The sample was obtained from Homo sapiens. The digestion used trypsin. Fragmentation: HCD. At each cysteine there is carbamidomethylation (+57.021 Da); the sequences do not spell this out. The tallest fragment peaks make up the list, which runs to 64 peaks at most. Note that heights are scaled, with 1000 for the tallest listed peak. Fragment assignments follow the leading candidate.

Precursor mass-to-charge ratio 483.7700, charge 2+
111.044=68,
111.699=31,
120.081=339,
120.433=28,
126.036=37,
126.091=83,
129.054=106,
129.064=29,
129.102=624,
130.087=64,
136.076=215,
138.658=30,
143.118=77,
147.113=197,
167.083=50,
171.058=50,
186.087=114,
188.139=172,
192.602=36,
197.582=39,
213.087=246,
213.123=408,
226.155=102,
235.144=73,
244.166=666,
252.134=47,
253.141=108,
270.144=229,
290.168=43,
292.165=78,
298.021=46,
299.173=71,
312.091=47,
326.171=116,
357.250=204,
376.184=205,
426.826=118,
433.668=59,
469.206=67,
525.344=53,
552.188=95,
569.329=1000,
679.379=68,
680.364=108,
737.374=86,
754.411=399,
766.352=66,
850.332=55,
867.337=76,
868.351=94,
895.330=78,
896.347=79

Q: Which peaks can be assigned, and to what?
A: 147.113 (y(1)+ +K), 244.166 (y(2)+ +P), 357.250 (y(3)+ +L), 569.329 (y(5)+ +PD), 754.411 (y(7)+ +GQ), 213.123 (b(2)+ +[+42.0106]-GL), 270.144 (b(3)+ +G), 129.102 (y(1)-H2O+), 130.087 (y(1)-NH3+), 226.155 (y(2)-H2O+), 679.379 (y(6)-H2O+), 680.364 (y(6)-NH3+), 252.134 (b(3)-H2O+), 186.087 (internal GQ), 213.087 (internal PD), 299.173 (internal LGQ), 326.171 (internal PDL)

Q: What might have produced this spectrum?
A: [+42.0106]-GLGQPDLPK
Estimated probability: 90%

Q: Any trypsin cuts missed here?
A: No site was missed.

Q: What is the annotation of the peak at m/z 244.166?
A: m/z 244.166 is labelled y(2)+, which refers to the last 2 residues (PK), charge 1+.

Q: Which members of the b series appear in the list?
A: b2 and b3.